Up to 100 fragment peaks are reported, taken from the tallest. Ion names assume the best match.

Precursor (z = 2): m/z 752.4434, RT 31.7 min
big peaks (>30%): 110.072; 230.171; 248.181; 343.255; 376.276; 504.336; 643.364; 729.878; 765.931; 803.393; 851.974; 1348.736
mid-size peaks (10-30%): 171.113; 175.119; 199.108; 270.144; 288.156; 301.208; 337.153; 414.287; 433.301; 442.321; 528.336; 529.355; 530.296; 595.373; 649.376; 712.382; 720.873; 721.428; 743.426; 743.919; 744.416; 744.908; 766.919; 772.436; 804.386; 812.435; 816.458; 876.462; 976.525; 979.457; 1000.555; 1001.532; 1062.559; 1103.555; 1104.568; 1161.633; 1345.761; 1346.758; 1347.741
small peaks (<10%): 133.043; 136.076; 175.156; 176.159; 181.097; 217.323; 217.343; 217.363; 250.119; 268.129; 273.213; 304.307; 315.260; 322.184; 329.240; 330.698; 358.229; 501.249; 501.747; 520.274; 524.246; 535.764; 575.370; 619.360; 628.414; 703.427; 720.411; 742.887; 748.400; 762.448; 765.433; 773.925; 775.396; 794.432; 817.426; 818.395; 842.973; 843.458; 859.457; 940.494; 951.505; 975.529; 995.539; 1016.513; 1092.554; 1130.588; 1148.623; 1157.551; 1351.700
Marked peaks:
mz,ion
376.276,y1 +K[+229.1629]
433.301,y2 +G
504.336,y3 +A
619.360,y4 +D
748.400,y5 +E
876.462,y6 +Q
975.529,y7 +V
1062.559,y8 +S
1161.633,y9 +V
343.255,b1 +[+229.1629]-L
442.321,b2 +V
529.355,b3 +S
628.414,b4 +V
1000.555,b7 +QED
315.260,a1
743.426,precursor-H2O²⁺
743.919,precursor-NH3²⁺
230.171,intact tag
744.416,precursor-NH3²⁺ 13C
Proposed sequence: [+229.1629]-LVSVQEDAGK[+229.1629]
Probability: 99%
Other possibilities: none found
Chemical formula: C60[13C]8H116N14[15N]2O21 | Calculated mass: 1502.8710 Da | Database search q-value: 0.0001 | Source protein: 1-phosphatidylinositol 3-phosphate 5-kinase (Pikfyve, A0A8I5YBG1) | Taxon: Rattus norvegicus | Precursor neutral mass: 1502.872 Da | Residues the ladder does not order: none

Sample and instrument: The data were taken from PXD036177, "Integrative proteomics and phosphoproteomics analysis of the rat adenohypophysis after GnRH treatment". Organism of origin: Rattus norvegicus. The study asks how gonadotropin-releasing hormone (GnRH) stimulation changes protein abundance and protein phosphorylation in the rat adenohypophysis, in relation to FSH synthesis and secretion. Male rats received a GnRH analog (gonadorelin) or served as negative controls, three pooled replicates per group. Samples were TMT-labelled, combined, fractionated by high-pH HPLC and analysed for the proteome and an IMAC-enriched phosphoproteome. Conditions of this sample: material: adenohypophysis; multiplexed conditions: negative control and GnRH (gonadorelin) treated. The protein sample was treated with trypsin for digestion. These are HCD spectra acquired on Q Exactive HF.